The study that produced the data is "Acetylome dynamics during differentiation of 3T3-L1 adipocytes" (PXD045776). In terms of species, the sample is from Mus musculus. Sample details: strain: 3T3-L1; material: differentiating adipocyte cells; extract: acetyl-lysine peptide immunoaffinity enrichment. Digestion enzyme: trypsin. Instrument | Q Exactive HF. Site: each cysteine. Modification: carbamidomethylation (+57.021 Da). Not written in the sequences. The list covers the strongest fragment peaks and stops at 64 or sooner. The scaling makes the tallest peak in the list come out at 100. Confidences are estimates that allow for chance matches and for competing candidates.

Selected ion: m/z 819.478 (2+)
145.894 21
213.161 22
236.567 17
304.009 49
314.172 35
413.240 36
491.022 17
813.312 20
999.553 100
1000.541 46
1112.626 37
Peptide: VLEALLPLK[+42.0106]SLEDR (strong)
Formula: C74H128N18O23
Share of listed intensity explained: 57%
Cleavages seen: 4 of 13
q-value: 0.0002
From protein: Fatty acid synthase (Fasn, P19096)
Residues: 2376-2389
Stretches of unproven order: V1-L2, E3-A4, P7-R14
Marked peaks: 213.16 [b2] | 314.17 [int LEA] | 413.24 [b4] | 999.55 [y8] | 1112.63 [y9]